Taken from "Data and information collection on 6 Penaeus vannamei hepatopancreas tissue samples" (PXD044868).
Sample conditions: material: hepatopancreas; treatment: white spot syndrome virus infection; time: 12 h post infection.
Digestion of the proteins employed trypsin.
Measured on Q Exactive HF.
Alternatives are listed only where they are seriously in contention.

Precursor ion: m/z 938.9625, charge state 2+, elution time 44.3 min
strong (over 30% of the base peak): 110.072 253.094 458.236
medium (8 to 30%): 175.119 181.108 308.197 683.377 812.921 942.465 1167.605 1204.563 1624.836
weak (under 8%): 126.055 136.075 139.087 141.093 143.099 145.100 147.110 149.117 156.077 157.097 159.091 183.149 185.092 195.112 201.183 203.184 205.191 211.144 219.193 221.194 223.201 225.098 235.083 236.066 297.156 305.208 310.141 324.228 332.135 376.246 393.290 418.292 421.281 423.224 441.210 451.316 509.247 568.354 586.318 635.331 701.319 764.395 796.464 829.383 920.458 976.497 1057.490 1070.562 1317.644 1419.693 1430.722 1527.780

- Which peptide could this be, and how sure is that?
  HDPPLLFDIQQDPGER 0.99

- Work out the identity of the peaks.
  110.072 imm H | 175.119 y1 | 183.149 int(PL-CO) | 195.112 int(PP) | 211.144 int(PL) | 225.098 a2 | 235.083 b2-H2O | 253.094 b2 | 308.197 int(PPL) | 310.141 int(DPP) | 324.228 int(PLL) | 332.135 b3-H2O | 421.281 int(PPLL) | 423.224 int(DPPL) | 441.210 y4-NH3 | 458.236 y4 | 568.354 int(PPLLF) | 683.377 int(PPLLFD) | 701.319 y6 | 764.395 y13 2+ | 812.921 y14 2+ | 829.383 y7 | 942.465 y8 | 1057.490 y9 | 1204.563 y10 | 1317.644 y11 | 1419.693 b12 | 1430.722 y12 | 1527.780 y13 | 1624.836 y14

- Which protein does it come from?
  Putative arylsulfatase A isoform X3 (C7M84_022822, A0A423U5J8), residues 168 to 183.

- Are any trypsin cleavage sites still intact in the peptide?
  Count: 0.

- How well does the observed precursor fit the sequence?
  The m/z calculates to 938.9630, so the error is -0.6 ppm.